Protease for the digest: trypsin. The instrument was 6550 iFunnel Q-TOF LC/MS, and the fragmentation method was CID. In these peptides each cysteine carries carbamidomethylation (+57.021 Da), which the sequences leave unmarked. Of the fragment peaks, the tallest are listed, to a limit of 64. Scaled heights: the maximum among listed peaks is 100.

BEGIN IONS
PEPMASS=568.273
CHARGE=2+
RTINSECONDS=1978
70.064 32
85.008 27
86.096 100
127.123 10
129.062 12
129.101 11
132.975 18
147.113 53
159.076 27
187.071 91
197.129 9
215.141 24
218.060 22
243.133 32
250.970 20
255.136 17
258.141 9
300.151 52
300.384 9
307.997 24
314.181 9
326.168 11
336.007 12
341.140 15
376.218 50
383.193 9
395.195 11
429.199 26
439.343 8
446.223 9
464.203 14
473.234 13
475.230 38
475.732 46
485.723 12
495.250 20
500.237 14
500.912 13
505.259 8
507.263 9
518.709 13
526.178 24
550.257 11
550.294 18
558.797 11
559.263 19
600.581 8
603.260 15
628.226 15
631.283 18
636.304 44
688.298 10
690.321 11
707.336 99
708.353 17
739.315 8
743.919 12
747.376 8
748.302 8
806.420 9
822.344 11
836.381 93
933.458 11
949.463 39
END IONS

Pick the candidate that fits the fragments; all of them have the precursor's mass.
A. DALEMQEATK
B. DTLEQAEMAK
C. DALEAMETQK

C, i.e. DALEAMETQK.

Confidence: 99%
Marked peaks: {"y1": 147.113, "y3": 376.218, "y4": 505.259, "y5": 636.304, "y6": 707.336, "y7": 836.381, "y8": 949.463, "y8 2+": 475.230, "b2": 187.071, "b3": 300.151, "b4": 429.199, "b5": 500.237, "b6": 631.283, "y1-H2O": 129.101, "y2-NH3": 258.141, "a2": 159.076, "precursor-H2O 2+": 559.263, "internal LE": 243.133, "L/I immonium": 86.096, "y8 2+ isotope": 475.732}